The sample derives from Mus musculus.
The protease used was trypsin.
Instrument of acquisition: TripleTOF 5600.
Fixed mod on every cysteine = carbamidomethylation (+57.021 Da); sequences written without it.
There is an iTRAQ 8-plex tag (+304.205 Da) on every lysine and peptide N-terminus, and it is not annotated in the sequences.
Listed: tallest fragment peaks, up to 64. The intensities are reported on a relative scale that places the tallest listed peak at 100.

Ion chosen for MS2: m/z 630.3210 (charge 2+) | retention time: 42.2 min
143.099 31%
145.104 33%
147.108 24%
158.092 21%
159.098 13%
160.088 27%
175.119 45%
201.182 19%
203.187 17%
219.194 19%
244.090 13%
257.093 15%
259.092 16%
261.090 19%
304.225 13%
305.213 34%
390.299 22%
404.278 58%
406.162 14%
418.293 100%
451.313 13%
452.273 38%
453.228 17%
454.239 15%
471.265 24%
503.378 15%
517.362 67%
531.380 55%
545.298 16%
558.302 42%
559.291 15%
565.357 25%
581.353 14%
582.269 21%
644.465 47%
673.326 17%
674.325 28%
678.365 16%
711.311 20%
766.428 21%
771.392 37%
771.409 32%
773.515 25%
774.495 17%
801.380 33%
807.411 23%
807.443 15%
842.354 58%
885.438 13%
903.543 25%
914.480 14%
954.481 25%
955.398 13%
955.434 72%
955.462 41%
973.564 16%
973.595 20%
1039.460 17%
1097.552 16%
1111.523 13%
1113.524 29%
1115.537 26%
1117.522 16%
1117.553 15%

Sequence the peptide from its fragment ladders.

From precursor m/z 630.3210 and charge 2+, the neutral mass comes to 1258.627 Da.

y-ion ladder, read starting at the C-terminus, from H2O plus a proton (19.018):
y1 175.119: +156.101 = R
y3 453.228: +278.109 = a gap that fits D + Y, or F + M (order open)
y4 582.269: +129.041 = E
y5 711.311: +129.042 = E
y6 842.354: +131.043 = M
Remaining mass between the last y ion and MH+: 417.28 = L/I with the terminal +304.21

Beginning at a proton (1.007), read the b ions from the N-terminus:
b1 418.293: +417.286 = L/I with the terminal +304.21
b(n) 807.411: +389.118 = a stretch that the mass alone does not identify
b(n) 954.481: +147.070 = F
Remaining mass between the last b ion and MH+ - H2O: 287.14 = a gap that fits M + R, or T + W (order open)

b 954.481 plus y 175.119 differs from the neutral mass plus two protons by 131.04 = M

Sequence matched: IMEEFMR (theoretical mass 1258.636 Da). The mass differences alone cannot distinguish L from I.

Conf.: 99%
Peak annotations: 158.092 [y1-NH3] | 175.119 [y1] | 305.213 [intact tag] | 390.299 [a1] | 406.162 [int. EEF] | 418.293 [b1] | 453.228 [y3] | 582.269 [y4] | 711.311 [y5] | 807.411 [b4] | 842.354 [y6] | 954.481 [b5]